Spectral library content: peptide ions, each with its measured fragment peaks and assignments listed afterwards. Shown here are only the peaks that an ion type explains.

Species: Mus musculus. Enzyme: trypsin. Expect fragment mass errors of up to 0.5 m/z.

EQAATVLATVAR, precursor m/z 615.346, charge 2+
* [311.17, 362] <b3-H2O>
* [446.24, 514] <y4>
* [483.19, 305] <b5-H2O>
* [517.26, 716] <y5>
* [582.28, 233] <b6-H2O>
* [606.04, 778] <precursor-H2O++>
* [630.39, 1000] <y6>
* [631.41, 167] <y6 13C>
* [695.32, 330] <b7-H2O>
* [729.55, 568] <y7>
* [766.36, 406] <b8-H2O>
* [830.52, 802] <y8>
* [831.62, 174] <y8 13C>
* [867.49, 145] <b9-H2O>
* [901.57, 157] <y9>
* [972.55, 225] <y10>
Probability correct: 99%

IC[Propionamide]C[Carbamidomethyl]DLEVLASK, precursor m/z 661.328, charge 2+
* [260.16, 106] <a2>
* [288.09, 155] <b2>
* [305.14, 92] <y3>
* [418.20, 126] <y4>
* [517.20, 118] <y5>
* [563.20, 63] <b4>
* [604.93, 975] <y10++>
* [646.41, 151] <y6>
* [652.19, 112] <precursor-H2O++>
* [759.52, 99] <y7>
* [805.40, 41] <b6>
* [874.49, 206] <y8>
* [875.52, 103] <y8 13C>
* [904.40, 89] <b7>
* [1017.49, 138] <b8>
* [1018.55, 60] <b8 13C>
* [1034.51, 1000] <y9>
* [1035.51, 465] <y9 13C>
* [1088.55, 107] <b9>
* [1089.52, 65] <b9 13C>
* [1208.69, 62] <y10>
Probability correct: 90%

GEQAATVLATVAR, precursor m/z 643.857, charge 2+
* [345.32, 98] <y3>
* [446.31, 368] <y4>
* [457.32, 173] <b5>
* [517.36, 440] <y5>
* [551.03, 170] <y11++>
* [558.39, 160] <b6>
* [612.46, 89] <y6-H2O>
* [630.46, 524] <y6>
* [631.59, 167] <y6 13C>
* [634.96, 1000] <precursor-H2O++>
* [657.31, 114] <b7>
* [729.51, 270] <y7>
* [770.55, 296] <b8>
* [823.53, 101] <b9-H2O>
* [830.61, 421] <y8>
* [831.67, 87] <y8 13C>
* [841.48, 310] <b9>
* [901.66, 151] <y9>
* [942.61, 98] <b10>
* [972.64, 76] <y10>
* [1023.59, 110] <b11-H2O>
* [1112.61, 72] <b12>
Probability correct: 99%